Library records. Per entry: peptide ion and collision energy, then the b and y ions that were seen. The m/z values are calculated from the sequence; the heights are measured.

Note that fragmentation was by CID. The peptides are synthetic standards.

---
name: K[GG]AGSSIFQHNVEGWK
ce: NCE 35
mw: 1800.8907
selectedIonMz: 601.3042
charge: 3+
data:
- [744.87, 100, "y13²⁺"]
- [780.38, 33, "y14²⁺"]
- [869.43, 26, "y7"]
- [572.78, 25, "y9²⁺"]
- [732.37, 25, "y6"]
- [592.79, 22, "b10²⁺"]
- [706.85, 22, "b12²⁺"]
- [828.40, 22, "b14²⁺"]
- [314.18, 21, "b2"]
- [658.35, 21, "b6"]
- [390.21, 20, "y3"]
- [435.22, 18, "y7²⁺"]
- [716.35, 17, "y12²⁺"]
- [735.36, 15, "b13²⁺"]
- [535.77, 14, "b9²⁺"]
- [672.84, 14, "y11²⁺"]
- [519.26, 11, "y4"]
- [805.42, 10, "b7"]
- [642.33, 9, "b11²⁺"]
- [618.32, 8, "y5"]
- [933.48, 8, "b8"]
- [545.27, 6, "b5"]
- [629.32, 6, "y10²⁺"]
- [997.48, 5, "y8"]
- [1144.55, 5, "y9"]
- [371.20, 4, "b3"]
- [458.24, 4, "b4"]
- [499.25, 4, "y8²⁺"]
- [229.62, 3, "b4²⁺"]
- [333.19, 3, "y2"]
- [366.69, 3, "y6²⁺"]
- [260.13, 1, "y4²⁺"]
- [329.68, 1, "b6²⁺"]
- [403.21, 1, "b7²⁺"]
- [467.24, 1, "b8²⁺"]

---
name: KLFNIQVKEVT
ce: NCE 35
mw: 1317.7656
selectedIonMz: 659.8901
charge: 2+
data:
- [600.36, 100, "b10²⁺"]
- [550.83, 30, "b9²⁺"]
- [843.51, 28, "b7"]
- [616.38, 15, "b5"]
- [971.60, 11, "b8"]
- [476.27, 10, "y4"]
- [486.31, 8, "b8²⁺"]
- [575.34, 7, "y5"]
- [744.44, 7, "b6"]
- [1100.65, 7, "b9"]
- [595.84, 5, "y10²⁺"]
- [703.40, 5, "y6"]
- [1077.59, 5, "y9"]
- [1190.68, 5, "y10"]
- [389.25, 3, "b3"]
- [503.30, 3, "b4"]
- [816.48, 3, "y7"]
- [930.53, 3, "y8"]
- [219.13, 2, "y2"]
- [539.30, 2, "y9²⁺"]

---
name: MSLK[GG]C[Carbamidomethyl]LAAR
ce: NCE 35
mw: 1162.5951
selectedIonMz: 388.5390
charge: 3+
data:
- [317.19, 100, "y3"]
- [516.78, 69, "y8²⁺"]
- [424.21, 49, "b6²⁺"]
- [430.28, 44, "y4"]
- [367.67, 40, "b5²⁺"]
- [246.16, 32, "y2"]
- [459.73, 27, "b7²⁺"]
- [473.27, 27, "y7²⁺"]
- [295.66, 23, "y5²⁺"]
- [416.73, 23, "y6²⁺"]
- [287.65, 19, "b4²⁺"]
- [590.31, 15, "y5"]
- [332.16, 12, "b3"]
- [215.64, 10, "y4²⁺"]
- [219.08, 10, "b2"]
- [574.30, 9, "b4"]
- [175.12, 6, "y1"]
- [495.25, 5, "b8²⁺"]
- [734.33, 4, "b5"]
- [159.10, 2, "y3²⁺"]